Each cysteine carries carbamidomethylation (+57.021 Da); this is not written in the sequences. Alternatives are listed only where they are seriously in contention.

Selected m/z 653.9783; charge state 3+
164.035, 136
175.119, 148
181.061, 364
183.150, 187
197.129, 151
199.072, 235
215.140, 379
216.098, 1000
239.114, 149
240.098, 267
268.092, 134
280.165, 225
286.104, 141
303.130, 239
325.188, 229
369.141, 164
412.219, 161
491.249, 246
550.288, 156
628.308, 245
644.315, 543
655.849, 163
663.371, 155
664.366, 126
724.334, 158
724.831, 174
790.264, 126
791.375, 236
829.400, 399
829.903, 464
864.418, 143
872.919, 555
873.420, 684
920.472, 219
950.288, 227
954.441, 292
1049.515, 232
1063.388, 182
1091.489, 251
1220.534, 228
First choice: SQSPINIEHYYHTQDK [high, 99%]
Calculated mass: 1958.9123 Da
Precursor error: +0.4 ppm
Share of listed intensity explained: 59%
Bond coverage: 9 of 15
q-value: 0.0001
Residues the ladder does not order: S1-Q2, P4-I5, N6-I7, T13-K16
Assigned peaks:
199.072  b(2)-NH3
216.098  b(2)
239.114  int HT
286.104  b(3)-NH3
303.130  b(3)
325.188  int PIN
412.219  int SPIN
491.249  y(4)
628.308  y(5)
724.334  y(11)++
724.831  y(11)++ iso1
791.375  y(6)
829.400  y(13)++
829.903  y(13)++ iso1
864.418  y(14)-NH3++
872.919  y(14)++
873.420  y(14)++ iso1
954.441  y(7)
1091.489  y(8)
1220.534  y(9)

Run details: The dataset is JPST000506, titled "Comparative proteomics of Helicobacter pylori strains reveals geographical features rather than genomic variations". Experimental condition: organism: Helicobacter pylori. Digestion of the proteins employed trypsin.